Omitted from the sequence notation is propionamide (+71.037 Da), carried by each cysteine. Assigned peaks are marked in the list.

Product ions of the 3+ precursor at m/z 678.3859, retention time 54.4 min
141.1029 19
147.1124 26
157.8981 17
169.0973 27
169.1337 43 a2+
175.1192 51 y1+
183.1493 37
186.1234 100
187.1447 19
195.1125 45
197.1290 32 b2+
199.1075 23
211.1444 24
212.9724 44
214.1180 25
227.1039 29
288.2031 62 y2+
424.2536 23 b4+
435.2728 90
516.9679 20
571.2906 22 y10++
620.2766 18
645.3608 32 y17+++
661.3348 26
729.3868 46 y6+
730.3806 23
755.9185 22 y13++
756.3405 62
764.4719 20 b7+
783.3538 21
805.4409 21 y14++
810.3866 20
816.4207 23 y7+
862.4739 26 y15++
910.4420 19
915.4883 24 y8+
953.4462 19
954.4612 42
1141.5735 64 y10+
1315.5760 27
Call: VPLNVQLKPEVSPTQDIR (prob. 0.99)
Modifications: none; Elemental formula: C90H153N25O28; Calculated monoisotopic mass: 2032.1317 Da; Mass error: +2.1 ppm; Bonds covered: 12 of 17; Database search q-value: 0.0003; Protein match: RanBP-type and C3HC4-type zinc finger-containing protein 1 (RBCK1, A0AAA9SRJ4); Location: 39-56; Taxon: Bos taurus; Precursor neutral mass: 2032.136 Da; Residues whose order the peaks leave open: Q6-L7, P9-E10, P13-D16

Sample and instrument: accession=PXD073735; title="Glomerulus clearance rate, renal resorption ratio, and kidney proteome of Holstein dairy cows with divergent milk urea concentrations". Origin (species): Bos taurus. The sample: strain: German Holstein; material: kidney cortex and medulla; medium: total mixed ration, 15% crude protein. Enzymatic digestion was performed using trypsin. Instrument: Q Exactive HF.